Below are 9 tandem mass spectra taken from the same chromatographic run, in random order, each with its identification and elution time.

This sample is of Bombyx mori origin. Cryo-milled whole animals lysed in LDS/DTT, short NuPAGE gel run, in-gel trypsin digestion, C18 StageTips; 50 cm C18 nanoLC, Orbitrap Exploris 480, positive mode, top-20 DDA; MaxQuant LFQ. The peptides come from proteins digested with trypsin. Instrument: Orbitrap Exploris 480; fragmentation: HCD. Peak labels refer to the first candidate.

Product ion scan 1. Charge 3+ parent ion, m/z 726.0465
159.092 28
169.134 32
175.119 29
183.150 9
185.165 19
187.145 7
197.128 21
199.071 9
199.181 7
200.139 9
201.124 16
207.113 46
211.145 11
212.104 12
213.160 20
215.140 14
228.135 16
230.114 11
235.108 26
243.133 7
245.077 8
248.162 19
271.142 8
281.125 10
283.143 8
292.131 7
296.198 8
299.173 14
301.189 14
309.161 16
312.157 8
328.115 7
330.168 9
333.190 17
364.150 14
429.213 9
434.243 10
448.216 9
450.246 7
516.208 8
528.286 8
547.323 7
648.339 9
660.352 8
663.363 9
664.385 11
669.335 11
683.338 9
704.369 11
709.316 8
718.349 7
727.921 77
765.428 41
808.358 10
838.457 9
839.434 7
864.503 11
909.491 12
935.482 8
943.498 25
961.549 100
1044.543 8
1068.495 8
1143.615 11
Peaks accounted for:
ion	m/z
y(1)	175.119
y(3)	450.246
y(5)	664.385
y(6)	765.428
y(7)	864.503
y(8)	961.549
y(11)++	660.352
b(3)	271.142
b(5)	429.213
b(6)	528.286
y(19)-NH3++	1044.543
b(9)-H2O	839.434
internal TLD-H2O	312.157
internal TLD	330.168
Likeliest peptide: AAQSAVTLDETQPVTTLQFR, 99%
Elution time: 92.6 minutes

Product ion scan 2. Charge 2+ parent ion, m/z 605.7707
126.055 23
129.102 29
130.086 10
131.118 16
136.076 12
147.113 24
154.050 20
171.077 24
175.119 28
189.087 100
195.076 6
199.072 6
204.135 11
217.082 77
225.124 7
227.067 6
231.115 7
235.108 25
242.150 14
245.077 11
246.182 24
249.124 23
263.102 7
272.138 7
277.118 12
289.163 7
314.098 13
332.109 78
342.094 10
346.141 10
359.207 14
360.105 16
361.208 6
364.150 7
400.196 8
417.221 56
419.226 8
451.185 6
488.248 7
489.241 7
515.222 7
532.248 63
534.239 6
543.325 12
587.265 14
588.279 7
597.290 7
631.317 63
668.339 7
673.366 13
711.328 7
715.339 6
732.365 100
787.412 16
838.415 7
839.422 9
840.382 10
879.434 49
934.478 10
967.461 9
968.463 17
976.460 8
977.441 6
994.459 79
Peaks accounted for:
ion	m/z
y(1)	175.119
y(2)	289.163
y(3)	417.221
y(4)	532.248
y(5)	631.317
y(6)	732.365
y(7)	879.434
y(8)	994.459
b(2)	217.082
b(3)	332.109
y(2)-NH3	272.138
y(3)-NH3	400.196
y(4)-NH3	515.222
y(6)-NH3	715.339
y(8)-NH3	977.441
b(2)-H2O	199.072
b(3)-H2O	314.098
a(2)	189.087
internal ED-H2O	227.067
internal FT-H2O	231.115
internal DF-CO	235.108
internal ED	245.077
internal FT	249.124
internal DF	263.102
internal DFT-H2O	346.141
internal DFT	364.150
Likeliest peptide: SEDFTVDQNR, 99%
Elution time: 43.2 minutes

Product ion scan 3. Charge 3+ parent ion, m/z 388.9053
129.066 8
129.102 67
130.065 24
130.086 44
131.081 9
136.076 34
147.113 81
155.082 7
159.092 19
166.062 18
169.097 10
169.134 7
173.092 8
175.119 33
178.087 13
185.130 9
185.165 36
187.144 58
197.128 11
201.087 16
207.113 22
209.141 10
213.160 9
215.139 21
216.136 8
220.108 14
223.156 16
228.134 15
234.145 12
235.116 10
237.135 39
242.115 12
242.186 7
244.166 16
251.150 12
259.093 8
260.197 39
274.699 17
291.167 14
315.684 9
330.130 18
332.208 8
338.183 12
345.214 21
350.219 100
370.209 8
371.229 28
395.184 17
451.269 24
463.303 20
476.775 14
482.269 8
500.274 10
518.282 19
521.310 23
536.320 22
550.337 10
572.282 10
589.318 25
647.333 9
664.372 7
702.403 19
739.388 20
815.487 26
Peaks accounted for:
ion	m/z
y(1)	147.113
y(2)	260.197
y(4)	518.282
y(5)	589.318
y(6)	702.403
y(7)	815.487
y(8)++	476.775
b(2)	213.160
b(3)	350.219
b(4)	463.303
y(1)-H2O	129.102
y(1)-NH3	130.086
y(2)-H2O	242.186
y(3)-H2O	371.229
y(4)-H2O	500.274
b(3)-H2O	332.208
a(2)	185.165
internal AEE	330.130
Likeliest peptide: LVHILAEELK, 99%
Elution time: 73.6 minutes

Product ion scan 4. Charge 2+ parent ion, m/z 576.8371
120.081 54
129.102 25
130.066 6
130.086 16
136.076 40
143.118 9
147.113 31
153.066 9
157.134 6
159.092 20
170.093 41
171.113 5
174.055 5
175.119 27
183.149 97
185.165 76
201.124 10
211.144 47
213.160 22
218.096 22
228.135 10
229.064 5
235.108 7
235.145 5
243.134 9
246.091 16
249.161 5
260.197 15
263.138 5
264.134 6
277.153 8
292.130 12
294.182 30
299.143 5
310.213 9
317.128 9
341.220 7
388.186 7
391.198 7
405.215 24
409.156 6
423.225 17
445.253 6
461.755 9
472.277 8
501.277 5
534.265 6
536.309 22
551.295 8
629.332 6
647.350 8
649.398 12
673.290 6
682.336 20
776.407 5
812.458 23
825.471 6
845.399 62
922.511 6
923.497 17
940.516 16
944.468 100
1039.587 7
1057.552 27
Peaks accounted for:
ion	m/z
y(1)	147.113
y(2)	294.182
y(3)	423.225
y(4)	536.309
y(5)	649.398
y(6)	812.458
y(7)	940.516
y(8)	1039.587
b(2)	213.160
b(3)	341.220
y(1)-H2O	129.102
y(1)-NH3	130.086
y(2)-NH3	277.153
y(3)-H2O	405.215
y(7)-H2O	922.511
y(7)-NH3	923.497
y(7)-H2O++	461.755
a(2)	185.165
internal VQY	391.198
F immonium	120.081
Y immonium	136.076
Likeliest peptide: IVQYIIEFK, 99%
Elution time: 95.4 minutes

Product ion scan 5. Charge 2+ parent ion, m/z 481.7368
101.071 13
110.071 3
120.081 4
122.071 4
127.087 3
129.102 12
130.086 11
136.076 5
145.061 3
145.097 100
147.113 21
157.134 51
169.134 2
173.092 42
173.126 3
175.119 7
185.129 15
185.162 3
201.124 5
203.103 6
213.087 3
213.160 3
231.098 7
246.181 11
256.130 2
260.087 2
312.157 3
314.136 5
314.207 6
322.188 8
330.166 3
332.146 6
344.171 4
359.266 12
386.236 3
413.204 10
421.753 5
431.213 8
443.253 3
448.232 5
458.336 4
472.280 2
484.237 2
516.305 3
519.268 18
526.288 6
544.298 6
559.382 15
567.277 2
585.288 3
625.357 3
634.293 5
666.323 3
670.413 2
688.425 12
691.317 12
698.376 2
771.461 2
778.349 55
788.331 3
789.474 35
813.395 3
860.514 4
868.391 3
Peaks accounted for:
ion	m/z
y(1)	175.119
y(3)	448.232
y(4)	519.268
y(5)	634.293
y(6)	691.317
y(7)	778.349
b(2)	185.129
y(2)-NH3	344.171
a(2)	157.134
internal SGD	260.087
Likeliest peptide: ALSGDASWR, 99%
Probably co-isolated: TATETVLVK/2 at m/z 481.28, with y(1) 147.113, b(2) 173.092, y(2) 246.181, y(3) 359.266, y(4) 458.336, y(5) 559.382, y(6) 688.425, y(7) 789.474, y(8) 860.514
Elution time: 47.6 minutes

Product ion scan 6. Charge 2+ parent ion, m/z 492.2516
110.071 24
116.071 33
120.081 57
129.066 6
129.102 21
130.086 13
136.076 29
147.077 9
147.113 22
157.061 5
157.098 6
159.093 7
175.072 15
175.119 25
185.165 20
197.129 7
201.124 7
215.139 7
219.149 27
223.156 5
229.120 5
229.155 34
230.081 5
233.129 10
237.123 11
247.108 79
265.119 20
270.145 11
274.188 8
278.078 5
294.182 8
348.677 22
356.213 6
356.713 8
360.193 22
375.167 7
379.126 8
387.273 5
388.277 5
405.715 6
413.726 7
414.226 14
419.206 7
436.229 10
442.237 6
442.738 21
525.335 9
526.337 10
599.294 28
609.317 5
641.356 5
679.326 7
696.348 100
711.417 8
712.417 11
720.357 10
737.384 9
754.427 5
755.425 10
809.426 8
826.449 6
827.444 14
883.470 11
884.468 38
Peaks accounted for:
ion	m/z
y(1)	175.119
y(3)	436.229
y(4)	599.294
y(5)	696.348
y(5)++	348.677
y(6)	809.426
b(2)	175.072
y(3)-NH3	419.206
y(5)-NH3	679.326
b(2)-H2O	157.061
b(3)-H2O	270.145
a(2)	147.077
internal PYN	375.167
F immonium	120.081
Y immonium	136.076
Likeliest peptide: SSLPYNFR, 98%
Elution time: 66.8 minutes

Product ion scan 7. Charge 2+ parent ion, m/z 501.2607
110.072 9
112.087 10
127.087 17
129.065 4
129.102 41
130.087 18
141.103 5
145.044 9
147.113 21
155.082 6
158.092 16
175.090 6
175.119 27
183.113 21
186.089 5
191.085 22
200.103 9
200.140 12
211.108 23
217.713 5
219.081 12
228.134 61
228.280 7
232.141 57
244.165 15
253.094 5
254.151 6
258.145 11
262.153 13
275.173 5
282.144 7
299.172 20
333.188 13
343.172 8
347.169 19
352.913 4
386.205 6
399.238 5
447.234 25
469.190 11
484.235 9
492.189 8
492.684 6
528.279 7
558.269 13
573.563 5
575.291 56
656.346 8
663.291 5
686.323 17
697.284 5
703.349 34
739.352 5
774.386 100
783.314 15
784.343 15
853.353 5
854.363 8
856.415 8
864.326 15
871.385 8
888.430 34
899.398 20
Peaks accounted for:
ion	m/z
y(1)	175.119
y(2)	262.153
y(3)	333.188
y(4)	447.234
y(5)	575.291
y(6)	703.349
y(7)	774.386
y(8)	888.430
b(2)	228.134
b(3)	299.172
y(1)-NH3	158.092
y(5)-NH3	558.269
y(6)-NH3	686.323
y(6)-H2O++	343.172
b(2)-NH3	211.108
b(3)-NH3	282.144
a(2)	200.140
internal NA	186.089
internal AQ	200.103
R-NH3 immonium	112.087
Likeliest peptide: LNAQQNASR, 99%
Elution time: 18.4 minutes

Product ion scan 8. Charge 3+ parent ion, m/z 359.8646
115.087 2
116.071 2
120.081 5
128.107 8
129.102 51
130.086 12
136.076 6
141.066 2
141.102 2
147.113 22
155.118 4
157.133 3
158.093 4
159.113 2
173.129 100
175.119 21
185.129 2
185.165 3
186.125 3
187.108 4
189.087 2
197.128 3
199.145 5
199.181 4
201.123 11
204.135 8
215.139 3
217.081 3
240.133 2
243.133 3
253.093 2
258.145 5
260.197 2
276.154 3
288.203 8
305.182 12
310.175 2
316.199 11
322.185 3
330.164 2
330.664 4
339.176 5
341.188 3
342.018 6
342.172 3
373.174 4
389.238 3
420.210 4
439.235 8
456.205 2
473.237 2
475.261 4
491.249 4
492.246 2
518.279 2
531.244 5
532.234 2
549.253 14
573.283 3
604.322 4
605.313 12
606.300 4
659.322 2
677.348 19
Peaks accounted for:
ion	m/z
y(1)	147.113
y(2)	204.135
y(3)	305.182
y(4)	420.210
y(5)	549.253
y(6)	677.348
y(6)++	339.176
y(8)++	439.235
b(2)	201.123
y(1)-H2O	129.102
y(1)-NH3	130.086
y(2)-H2O	186.125
y(2)-NH3	187.108
y(5)-H2O	531.244
y(6)-NH3++	330.664
a(2)	173.129
internal DT-CO	189.087
internal DT	217.081
internal KE-H2O	240.133
internal KE	258.145
internal KED	373.174
Likeliest peptide: TVSLKEDTGK, 99%
Elution time: 28.0 minutes

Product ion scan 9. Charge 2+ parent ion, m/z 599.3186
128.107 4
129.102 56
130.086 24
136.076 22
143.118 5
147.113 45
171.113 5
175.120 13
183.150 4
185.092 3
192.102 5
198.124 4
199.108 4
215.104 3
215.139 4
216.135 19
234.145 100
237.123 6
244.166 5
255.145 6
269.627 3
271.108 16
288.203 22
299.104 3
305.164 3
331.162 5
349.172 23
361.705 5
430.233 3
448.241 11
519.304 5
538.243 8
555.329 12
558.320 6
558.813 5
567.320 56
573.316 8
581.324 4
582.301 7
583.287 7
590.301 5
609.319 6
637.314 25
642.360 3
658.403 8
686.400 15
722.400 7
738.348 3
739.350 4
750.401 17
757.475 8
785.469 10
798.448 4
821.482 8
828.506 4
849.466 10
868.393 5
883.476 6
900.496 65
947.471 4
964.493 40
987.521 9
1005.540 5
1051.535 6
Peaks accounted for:
ion	m/z
y(1)	147.113
y(2)	234.145
y(3)	349.172
y(4)	448.241
b(4)	538.243
b(5)	637.314
b(6)	750.401
b(7)	849.466
b(8)	964.493
b(9)	1051.535
y(1)-H2O	129.102
y(1)-NH3	130.086
y(2)-H2O	216.135
y(3)-H2O	331.162
y(4)-H2O	430.233
b(5)-CH4SO	573.316
b(6)-CH4SO	686.400
b(7)-CH4SO	785.469
b(8)-CH4SO	900.496
b(8)-NH3	947.471
b(9)-CH4SO	987.521
a(5)	609.319
a(6)	722.400
prec-CH4SO++	567.320
internal VD	215.104
Likeliest peptide: RFSM[Oxidation]VIVDSK, 99%
Elution time: 47.2 minutes